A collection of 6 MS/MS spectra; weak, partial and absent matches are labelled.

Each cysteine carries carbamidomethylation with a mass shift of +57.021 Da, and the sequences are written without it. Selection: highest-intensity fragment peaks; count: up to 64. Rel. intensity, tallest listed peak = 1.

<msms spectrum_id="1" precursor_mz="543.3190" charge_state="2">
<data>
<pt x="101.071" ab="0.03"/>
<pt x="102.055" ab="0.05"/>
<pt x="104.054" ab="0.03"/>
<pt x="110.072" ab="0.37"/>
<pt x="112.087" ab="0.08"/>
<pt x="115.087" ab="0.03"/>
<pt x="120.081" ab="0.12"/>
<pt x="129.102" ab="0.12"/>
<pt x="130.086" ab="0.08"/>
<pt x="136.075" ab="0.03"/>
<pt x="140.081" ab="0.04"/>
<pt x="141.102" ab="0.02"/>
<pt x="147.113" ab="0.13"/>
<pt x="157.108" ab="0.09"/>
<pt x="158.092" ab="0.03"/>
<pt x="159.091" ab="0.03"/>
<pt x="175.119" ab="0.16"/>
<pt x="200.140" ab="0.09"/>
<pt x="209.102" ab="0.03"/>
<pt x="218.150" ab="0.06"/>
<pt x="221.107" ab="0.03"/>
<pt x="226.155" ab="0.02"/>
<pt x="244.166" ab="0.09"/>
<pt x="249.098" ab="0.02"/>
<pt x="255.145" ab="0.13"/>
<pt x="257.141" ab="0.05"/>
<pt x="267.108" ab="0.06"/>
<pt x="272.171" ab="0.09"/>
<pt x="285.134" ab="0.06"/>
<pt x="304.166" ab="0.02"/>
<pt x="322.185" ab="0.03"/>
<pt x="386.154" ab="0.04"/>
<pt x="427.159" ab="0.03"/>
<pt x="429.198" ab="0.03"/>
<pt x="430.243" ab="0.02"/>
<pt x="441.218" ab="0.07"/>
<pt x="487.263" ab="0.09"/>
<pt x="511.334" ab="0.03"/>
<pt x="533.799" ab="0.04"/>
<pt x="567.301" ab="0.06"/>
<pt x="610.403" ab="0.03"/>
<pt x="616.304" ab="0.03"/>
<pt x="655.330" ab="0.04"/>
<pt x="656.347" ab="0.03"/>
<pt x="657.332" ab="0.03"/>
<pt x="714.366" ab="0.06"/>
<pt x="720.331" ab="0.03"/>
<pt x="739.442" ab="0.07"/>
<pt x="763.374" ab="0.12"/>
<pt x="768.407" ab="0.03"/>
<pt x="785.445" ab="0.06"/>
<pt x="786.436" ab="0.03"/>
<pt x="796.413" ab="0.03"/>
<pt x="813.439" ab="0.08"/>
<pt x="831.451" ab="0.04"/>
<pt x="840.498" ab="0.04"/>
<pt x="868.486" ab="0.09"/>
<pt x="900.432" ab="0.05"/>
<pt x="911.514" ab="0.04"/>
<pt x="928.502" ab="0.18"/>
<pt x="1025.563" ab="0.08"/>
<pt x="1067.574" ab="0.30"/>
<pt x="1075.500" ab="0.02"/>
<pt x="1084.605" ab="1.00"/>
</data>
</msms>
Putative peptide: RQIIVEEAK
Estimated confidence: probable, 90%
Molecular formula: C47H84N14O15 | Monoisotopic mass: 1084.6241 Da | Precursor mass error: -0.6 ppm | Share of listed intensity explained: 18%
Fragment assignments: Q immonium (101.07), E immonium (102.06), R-NH3 immonium (112.09), y1-H2O+ (129.10), y1-NH3+ (130.09), y1+ (147.11), y2-H2O+ (200.14), y2+ (218.15), b4+ (511.33), b5+ (610.40), b6+ (739.44), a7+ (840.50), b7+ (868.49), y8-H2O+ (911.51)

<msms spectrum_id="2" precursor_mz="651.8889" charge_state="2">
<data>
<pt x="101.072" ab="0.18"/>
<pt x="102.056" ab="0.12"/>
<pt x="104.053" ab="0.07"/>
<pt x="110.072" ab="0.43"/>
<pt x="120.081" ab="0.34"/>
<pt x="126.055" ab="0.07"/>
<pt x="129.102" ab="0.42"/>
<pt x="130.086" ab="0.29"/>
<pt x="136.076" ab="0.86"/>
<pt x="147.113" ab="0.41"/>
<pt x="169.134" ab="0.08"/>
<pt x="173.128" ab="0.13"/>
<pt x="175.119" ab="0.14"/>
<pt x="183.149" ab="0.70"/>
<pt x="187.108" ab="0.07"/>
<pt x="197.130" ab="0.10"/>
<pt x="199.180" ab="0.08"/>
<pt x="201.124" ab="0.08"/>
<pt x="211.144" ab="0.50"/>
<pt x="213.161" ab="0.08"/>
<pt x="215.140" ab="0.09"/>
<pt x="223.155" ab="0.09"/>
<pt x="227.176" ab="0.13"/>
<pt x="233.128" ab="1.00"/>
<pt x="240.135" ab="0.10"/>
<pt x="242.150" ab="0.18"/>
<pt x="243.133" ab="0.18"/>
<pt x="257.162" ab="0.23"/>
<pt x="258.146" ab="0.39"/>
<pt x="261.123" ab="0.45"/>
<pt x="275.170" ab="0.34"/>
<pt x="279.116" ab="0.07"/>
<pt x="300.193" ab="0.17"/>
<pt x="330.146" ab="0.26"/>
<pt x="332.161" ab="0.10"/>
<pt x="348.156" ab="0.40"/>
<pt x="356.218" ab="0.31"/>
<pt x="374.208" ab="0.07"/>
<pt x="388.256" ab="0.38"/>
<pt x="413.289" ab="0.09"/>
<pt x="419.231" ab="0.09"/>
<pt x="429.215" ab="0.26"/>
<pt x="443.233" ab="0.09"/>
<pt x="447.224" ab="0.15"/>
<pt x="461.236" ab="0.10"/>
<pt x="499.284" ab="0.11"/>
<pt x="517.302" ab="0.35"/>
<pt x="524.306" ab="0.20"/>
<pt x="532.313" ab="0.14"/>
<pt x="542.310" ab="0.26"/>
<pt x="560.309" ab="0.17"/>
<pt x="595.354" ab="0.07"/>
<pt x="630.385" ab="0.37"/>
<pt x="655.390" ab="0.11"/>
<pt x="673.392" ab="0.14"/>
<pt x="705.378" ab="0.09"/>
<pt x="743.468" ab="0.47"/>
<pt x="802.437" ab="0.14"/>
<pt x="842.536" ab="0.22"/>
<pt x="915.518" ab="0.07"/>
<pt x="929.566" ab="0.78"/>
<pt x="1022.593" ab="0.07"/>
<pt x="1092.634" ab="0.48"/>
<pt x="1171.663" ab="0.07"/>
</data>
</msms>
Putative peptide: LPYSVLLEIQK
Estimated confidence: confident, 99%
Molecular formula: C62H103N13O17 | Monoisotopic mass: 1301.7595 Da | Precursor mass error: +2.9 ppm | Share of listed intensity explained: 80%
Fragment assignments: Q immonium (101.07), E immonium (102.06), y1-H2O+ (129.10), y1-NH3+ (130.09), Y immonium (136.08), y1+ (147.11), a2+ (183.15), SV internal (187.11), LL-CO internal (199.18), b2+ (211.14), VL internal (213.16), LE-CO internal (215.14), LL internal (227.18), PY-CO internal (233.13), IQ internal (242.15), LE internal (243.13), y2-H2O+ (257.16), y2-NH3+ (258.15), PY internal (261.12), y2+ (275.17), SVL internal (300.19), PYS-H2O internal (330.15), PYS internal (348.16), LLE internal (356.22), b3+ (374.21), y3+ (388.26), b4-H2O+ (443.23), PYSV internal (447.22), b4+ (461.24), y4-H2O+ (499.28), y4+ (517.30), a5+ (532.31), b5+ (560.31), y5+ (630.39), b6-H2O+ (655.39), b6+ (673.39), y6+ (743.47), y7+ (842.54), b8+ (915.52), y8+ (929.57), y9+ (1092.63), y10-H2O+ (1171.66)

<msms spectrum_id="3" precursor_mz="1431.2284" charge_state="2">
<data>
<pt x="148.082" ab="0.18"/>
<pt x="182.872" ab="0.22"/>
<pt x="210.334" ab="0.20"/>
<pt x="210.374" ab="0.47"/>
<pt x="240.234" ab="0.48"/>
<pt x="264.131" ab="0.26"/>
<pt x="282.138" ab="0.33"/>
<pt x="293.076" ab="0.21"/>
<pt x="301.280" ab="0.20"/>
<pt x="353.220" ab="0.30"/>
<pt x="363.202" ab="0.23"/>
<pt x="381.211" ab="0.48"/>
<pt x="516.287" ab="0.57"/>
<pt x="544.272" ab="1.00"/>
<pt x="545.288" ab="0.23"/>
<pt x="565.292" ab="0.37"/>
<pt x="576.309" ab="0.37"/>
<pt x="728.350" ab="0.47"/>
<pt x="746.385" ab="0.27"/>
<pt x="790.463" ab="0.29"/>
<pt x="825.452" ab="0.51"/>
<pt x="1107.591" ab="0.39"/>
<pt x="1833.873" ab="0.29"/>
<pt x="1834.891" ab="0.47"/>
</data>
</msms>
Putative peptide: VYRPREQVVTVIDDVGPHAM[Oxidation]NFFR
Estimated confidence: possible, 60%
Close rivals: TTPPSVYPLAPGSAAQTNSMVTLGCLVK isolated at M+1 (unlikely, 15%)
Another sequence also explains some of the peaks.
Fragment assignments (top candidate): b4+ (516.29), y4-H2O+ (565.29), y16+ (1833.87), y16+ 13C (1834.89)

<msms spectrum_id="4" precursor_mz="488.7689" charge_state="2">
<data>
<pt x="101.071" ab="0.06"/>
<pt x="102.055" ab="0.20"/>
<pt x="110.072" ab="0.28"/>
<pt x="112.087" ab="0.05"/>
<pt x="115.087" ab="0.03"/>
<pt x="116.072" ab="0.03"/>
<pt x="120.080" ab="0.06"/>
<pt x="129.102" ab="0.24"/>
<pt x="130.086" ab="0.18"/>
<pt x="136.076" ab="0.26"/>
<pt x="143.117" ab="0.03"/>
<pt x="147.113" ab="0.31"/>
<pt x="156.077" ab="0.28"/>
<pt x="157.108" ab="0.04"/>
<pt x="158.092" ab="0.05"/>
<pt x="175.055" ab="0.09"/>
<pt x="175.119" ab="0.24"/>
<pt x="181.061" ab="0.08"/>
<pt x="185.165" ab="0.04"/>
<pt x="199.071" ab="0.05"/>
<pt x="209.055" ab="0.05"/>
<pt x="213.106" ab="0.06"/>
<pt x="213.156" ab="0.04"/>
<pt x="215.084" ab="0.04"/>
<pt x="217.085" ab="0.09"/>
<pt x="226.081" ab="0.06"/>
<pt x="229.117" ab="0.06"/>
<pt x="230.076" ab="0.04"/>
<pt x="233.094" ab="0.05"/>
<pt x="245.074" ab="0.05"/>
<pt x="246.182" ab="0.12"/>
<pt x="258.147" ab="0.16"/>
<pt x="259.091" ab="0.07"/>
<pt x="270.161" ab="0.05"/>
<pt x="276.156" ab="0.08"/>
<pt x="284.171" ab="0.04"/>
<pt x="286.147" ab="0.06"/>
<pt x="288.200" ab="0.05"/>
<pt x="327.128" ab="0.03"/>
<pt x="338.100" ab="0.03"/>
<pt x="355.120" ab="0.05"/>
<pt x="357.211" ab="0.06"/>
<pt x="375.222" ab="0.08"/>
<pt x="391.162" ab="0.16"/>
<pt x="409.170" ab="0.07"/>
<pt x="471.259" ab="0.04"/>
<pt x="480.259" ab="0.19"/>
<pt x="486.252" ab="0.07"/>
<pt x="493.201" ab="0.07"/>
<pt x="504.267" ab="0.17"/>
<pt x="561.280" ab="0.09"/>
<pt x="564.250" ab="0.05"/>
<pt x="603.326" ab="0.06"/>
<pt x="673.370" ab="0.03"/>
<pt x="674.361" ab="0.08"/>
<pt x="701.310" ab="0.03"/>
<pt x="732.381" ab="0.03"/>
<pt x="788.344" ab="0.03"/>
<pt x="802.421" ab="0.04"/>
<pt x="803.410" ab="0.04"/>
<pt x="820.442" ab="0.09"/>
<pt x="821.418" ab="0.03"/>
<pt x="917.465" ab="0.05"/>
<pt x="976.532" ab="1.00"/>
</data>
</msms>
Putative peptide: RFQELQR
Estimated confidence: probable, 90%
Molecular formula: C42H69N15O12 | Monoisotopic mass: 975.5250 Da | Precursor mass error: -1.8 ppm | Share of listed intensity explained: 36%
Fragment assignments: Q immonium (101.07), E immonium (102.06), R-NH3 immonium (112.09), F immonium (120.08), y1-H2O+ (157.11), y1-NH3+ (158.09), y1+ (175.12), y2-NH3+ (286.15), parent-NH3++ (480.26), b4+ (561.28), y5+ (673.37), b5+ (674.36), b6+ (802.42), y6-NH3+ (803.41), y6+ (820.44), parent+ (976.53)

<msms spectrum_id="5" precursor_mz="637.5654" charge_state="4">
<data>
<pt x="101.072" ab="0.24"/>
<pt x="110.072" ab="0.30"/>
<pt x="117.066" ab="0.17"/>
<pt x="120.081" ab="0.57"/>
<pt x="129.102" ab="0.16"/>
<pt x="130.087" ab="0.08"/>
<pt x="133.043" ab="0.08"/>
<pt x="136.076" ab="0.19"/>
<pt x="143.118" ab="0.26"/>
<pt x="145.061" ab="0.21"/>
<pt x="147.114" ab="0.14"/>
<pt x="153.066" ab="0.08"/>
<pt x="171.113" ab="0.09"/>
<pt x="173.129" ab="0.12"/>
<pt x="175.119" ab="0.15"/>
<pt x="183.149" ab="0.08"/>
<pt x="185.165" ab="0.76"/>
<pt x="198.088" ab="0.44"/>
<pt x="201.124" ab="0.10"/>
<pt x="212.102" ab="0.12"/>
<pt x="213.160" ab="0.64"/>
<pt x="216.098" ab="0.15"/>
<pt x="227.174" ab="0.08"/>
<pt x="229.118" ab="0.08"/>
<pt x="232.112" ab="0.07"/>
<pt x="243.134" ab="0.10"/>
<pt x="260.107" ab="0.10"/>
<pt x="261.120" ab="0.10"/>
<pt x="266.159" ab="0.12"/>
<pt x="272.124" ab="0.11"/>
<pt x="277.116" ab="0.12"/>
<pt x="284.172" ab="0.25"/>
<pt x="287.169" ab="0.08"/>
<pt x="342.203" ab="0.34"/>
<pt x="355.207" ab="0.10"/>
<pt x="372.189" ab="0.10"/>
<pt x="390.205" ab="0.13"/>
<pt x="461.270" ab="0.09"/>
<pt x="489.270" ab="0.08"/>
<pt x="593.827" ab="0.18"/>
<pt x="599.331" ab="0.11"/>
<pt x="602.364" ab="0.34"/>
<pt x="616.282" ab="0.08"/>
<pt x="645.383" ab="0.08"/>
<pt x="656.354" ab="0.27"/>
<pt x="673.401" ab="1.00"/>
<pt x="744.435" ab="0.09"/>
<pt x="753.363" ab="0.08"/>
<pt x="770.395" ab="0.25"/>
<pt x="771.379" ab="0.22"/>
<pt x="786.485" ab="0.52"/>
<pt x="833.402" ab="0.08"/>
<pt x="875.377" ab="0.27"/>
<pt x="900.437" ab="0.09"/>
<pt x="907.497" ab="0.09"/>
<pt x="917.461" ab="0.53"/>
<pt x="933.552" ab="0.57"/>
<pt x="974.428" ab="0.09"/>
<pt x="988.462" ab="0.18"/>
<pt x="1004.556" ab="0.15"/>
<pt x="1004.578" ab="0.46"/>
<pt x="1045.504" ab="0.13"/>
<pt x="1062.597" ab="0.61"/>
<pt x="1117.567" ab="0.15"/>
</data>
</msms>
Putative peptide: GSAVCVYHLSDIQTVFNGPFAHK
Estimated confidence: probable, 90%
Molecular formula: C115H171N31O33S | Monoisotopic mass: 2546.2376 Da | Precursor mass error: -2.0 ppm | Share of listed intensity explained: 35%
Fragment assignments: Q immonium (101.07), H immonium (110.07), a2+ (117.07), F immonium (120.08), y1-H2O+ (129.10), y1-NH3+ (130.09), C(cam) immonium (133.04), Y immonium (136.08), b2+ (145.06), y1+ (147.11), b3-H2O+ (198.09), b3+ (216.10), y4-NH3++ (243.13), y2-H2O+ (266.16), y2+ (284.17), y3+ (355.21), y5+ (599.33), y6+ (656.35), y7-NH3+ (753.36), y7+ (770.40), y8-NH3+ (900.44), y8+ (917.46), y10+ (1117.57)

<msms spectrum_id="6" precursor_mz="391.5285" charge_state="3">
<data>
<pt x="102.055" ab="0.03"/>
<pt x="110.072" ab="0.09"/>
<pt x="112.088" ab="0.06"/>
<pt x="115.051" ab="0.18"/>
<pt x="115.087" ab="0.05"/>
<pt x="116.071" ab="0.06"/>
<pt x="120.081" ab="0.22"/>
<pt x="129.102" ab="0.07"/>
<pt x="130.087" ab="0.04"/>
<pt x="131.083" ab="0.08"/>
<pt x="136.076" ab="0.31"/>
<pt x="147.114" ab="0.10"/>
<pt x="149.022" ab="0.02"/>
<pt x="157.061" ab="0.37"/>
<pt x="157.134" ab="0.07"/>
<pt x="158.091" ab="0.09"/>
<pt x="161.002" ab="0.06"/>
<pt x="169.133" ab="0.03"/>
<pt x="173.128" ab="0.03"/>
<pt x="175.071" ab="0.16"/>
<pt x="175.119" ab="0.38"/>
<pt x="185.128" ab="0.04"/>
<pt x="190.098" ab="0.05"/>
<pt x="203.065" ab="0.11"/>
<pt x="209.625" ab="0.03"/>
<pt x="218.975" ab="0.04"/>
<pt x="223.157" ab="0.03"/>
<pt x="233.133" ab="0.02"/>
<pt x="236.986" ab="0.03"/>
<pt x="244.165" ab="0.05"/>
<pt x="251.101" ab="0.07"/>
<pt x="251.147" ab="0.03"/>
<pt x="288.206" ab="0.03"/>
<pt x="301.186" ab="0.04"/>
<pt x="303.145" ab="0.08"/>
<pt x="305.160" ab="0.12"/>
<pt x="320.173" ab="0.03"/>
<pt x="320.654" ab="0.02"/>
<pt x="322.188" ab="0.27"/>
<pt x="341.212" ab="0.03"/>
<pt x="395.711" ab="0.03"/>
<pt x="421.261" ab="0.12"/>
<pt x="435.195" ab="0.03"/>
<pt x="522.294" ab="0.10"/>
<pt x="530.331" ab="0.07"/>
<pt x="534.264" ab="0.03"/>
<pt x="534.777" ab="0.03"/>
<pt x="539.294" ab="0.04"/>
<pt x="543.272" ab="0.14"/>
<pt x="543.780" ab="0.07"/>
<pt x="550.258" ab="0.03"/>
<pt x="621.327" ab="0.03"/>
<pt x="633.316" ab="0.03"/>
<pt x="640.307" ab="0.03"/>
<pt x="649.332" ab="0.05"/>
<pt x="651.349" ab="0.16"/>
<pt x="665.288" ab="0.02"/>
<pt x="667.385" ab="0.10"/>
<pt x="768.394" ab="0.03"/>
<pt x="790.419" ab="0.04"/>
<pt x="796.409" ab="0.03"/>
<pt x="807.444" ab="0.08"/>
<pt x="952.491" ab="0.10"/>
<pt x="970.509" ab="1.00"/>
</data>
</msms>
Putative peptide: SDYRETVFR
Estimated confidence: confident, 99%
Molecular formula: C51H77N15O17 | Monoisotopic mass: 1171.5622 Da | Precursor mass error: +1.3 ppm | Share of listed intensity explained: 59%
Fragment assignments: E immonium (102.06), R-NH3 immonium (112.09), F immonium (120.08), Y immonium (136.08), y1-NH3+ (158.09), a2+ (175.07), y1+ (175.12), b2+ (203.07), y2-NH3+ (305.16), YR internal (320.17), y2+ (322.19), y6-NH3++ (395.71), y3+ (421.26), DYR internal (435.20), y8-H2O++ (534.26), y8++ (543.27), YRET internal (550.26), y5+ (651.35), y6-NH3+ (790.42), y6+ (807.44), y7-H2O+ (952.49), y7+ (970.51)

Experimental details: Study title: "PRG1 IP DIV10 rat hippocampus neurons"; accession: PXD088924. The sample was taken from Rattus norvegicus. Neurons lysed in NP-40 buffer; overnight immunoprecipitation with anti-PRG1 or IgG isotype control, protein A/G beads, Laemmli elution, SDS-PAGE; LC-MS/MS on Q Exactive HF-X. The digest was prepared with trypsin. Source instrument: Q Exactive HF-X. Charge deconvolution was applied to those fragments whose charge was readable.